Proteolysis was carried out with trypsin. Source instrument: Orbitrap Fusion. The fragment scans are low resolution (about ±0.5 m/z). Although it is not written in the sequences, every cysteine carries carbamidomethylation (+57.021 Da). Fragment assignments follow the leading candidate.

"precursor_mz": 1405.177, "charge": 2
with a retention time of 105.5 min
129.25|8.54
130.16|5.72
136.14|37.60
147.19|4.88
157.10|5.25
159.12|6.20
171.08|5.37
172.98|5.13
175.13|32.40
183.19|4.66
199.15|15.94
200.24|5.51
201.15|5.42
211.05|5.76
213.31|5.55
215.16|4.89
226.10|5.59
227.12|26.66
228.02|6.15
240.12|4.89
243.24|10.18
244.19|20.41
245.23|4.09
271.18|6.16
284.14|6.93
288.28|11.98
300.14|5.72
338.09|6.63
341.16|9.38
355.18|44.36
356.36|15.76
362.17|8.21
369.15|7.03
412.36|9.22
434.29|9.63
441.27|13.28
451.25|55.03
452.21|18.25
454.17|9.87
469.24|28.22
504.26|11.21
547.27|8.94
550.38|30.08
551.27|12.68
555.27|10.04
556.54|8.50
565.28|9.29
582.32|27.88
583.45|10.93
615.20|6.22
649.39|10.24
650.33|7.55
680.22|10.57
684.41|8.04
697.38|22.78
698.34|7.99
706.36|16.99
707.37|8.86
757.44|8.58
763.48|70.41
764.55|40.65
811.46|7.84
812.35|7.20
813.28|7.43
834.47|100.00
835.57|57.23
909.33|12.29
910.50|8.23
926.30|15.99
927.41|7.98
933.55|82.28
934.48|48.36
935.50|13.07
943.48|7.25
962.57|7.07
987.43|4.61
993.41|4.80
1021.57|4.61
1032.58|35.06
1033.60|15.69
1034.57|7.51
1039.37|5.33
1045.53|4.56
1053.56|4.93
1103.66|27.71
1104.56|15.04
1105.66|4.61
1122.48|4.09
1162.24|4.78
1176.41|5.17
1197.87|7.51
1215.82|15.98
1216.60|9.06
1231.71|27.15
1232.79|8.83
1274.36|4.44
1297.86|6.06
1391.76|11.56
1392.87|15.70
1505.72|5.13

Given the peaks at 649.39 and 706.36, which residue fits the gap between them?
Taking the difference yields 56.97, in agreement with glycine (G), residue mass 57.02.

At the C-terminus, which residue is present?
R, arginine.

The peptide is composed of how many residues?
A total of 25 residues.

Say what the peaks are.
175.13 y1
288.28 y2
451.25 y3
550.38 y4
649.39 y5
706.36 y6
763.48 y7
834.47 y8
933.55 y9
1032.58 y10
1103.66 y11
1231.71 y12
1391.76 y13
1215.82 y22 2+
157.10 y1-H2O
271.18 y2-NH3
434.29 y3-NH3
199.15 b2-H2O
362.17 b3-H2O
943.48 b8-H2O
136.14 imm. Y
452.21 y3 M+1
551.27 y4 M+1
707.37 y6 M+1
764.55 y7 M+1
835.57 y8 M+1
934.48 y9 M+1
1033.60 y10 M+1
1104.56 y11 M+1
1232.79 y12 M+1

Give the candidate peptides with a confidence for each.
1) DTYPEQNLDNDLCQAVVAGGVVYLR	secure

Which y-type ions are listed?
y1, y2, y3, y4, y5, y6, y7, y8, y9, y10, y11, y12, y13 and y22.

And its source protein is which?
Endoribonuclease L-PSP superfamily protein (MSMEG_1681, A0QT19), residues 21 to 45; it is shared, with other genes numbering 1.

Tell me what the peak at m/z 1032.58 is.
The m/z 1032.58 peak is y10, meaning the last 10 residues (VVAGGVVYLR), charge 1+.

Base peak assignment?
m/z 834.47: y8, the last 8 residues (AGGVVYLR), charge 1+.